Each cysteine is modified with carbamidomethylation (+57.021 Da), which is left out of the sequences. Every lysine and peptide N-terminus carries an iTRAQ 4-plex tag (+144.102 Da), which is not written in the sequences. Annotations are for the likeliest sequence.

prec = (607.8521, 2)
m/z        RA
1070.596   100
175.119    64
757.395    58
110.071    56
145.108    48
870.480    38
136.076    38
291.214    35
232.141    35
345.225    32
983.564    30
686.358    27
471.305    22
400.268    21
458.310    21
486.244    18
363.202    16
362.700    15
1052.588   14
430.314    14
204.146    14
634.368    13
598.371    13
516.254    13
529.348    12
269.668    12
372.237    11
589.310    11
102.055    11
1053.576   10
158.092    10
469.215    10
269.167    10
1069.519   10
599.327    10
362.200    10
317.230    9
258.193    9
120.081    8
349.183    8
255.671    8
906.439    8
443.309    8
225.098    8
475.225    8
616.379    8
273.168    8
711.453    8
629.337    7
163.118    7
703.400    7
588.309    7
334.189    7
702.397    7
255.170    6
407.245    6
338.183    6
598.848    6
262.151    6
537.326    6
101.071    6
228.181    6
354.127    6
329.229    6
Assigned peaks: 175.119 = y1 +R | 262.151 = y2 +S | 349.183 = y3 +S | 486.244 = y4 +H | 599.327 = y5 +L | 686.358 = y6 +S | 757.395 = y7 +A | 870.480 = y8 +L | 983.564 = y9 +L | 232.141 = b1 +S | 345.225 = b2 +L | 458.310 = b3 +L | 529.348 = b4 +A | 616.379 = b5 +S | 158.092 = y1-17 | 469.215 = y4-17 | 598.371 = b5-18 | 711.453 = b6-18 | 204.146 = a1 | 317.230 = a2 | 430.314 = a3 | 598.848 = parent-18(2+) | 225.098 = int HS | 338.183 = int SLH | 110.071 = Imm-H | 145.108 = whole tag
Peptide call: SLLASLHSSR
Confidence: almost certain, 99%
Modified residues: only the fixed ones; Molecular formula: C49[13C]3H91N16[15N]O16; Calculated monoisotopic mass: 1213.6901 Da; Error: -0.3 ppm; Cleavages seen: 9 of 9; Species: Mus musculus; Observed mass: 1213.690 Da; Residues whose order the peaks leave open: none

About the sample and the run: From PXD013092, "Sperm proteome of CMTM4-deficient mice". The biological source of the sample is Mus musculus. Sample conditions: material: sperm; itraq mix: Cmtm4 knockout and wild type. The digesting enzyme was trypsin. Instrument = Q Exactive.